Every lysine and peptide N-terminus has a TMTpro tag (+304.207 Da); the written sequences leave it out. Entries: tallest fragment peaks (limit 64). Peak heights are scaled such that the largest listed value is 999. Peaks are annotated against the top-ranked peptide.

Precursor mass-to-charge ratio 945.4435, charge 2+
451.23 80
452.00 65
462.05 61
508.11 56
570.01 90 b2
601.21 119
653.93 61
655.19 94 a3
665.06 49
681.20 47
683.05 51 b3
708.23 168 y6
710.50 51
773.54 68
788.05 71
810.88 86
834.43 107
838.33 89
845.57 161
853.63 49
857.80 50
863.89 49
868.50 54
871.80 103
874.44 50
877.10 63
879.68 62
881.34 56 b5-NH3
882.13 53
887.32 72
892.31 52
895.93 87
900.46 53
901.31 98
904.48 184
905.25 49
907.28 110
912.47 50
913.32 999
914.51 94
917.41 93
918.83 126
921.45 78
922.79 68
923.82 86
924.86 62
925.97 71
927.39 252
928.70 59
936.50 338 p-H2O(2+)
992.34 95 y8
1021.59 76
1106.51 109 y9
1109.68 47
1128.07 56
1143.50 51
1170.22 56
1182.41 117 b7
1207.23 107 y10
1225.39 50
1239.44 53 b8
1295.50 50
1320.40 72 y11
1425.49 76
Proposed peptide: NC(triox)LTNFHGM(ox)DLTR, 0.85
Modifications: trioxidation on C2 and oxidation on M9
Molecular formula: C71[13C]7H125N21[15N]2O27S2
Bonds covered: 6 of 12
Protein: Small ribosomal subunit protein eS1 (RPS3A, P61247)
Organism: Homo sapiens
Observed mass: 1888.872 Da

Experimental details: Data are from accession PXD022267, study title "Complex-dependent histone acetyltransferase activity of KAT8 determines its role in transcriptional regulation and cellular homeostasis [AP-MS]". Source organism: Homo sapiens. Experimental condition: strain: THP-1; material: cells, anti-FLAG immunoprecipitate; treatment: anti-FLAG pull-down; mixed bait: parental, FLAG-KANSL2, FLAG-KANSL3, FLAG-KAT8. Digestion was done with trypsin. Instrument: Orbitrap Fusion Lumos, CID. Fragment masses are of low resolution, good to about 0.5 m/z.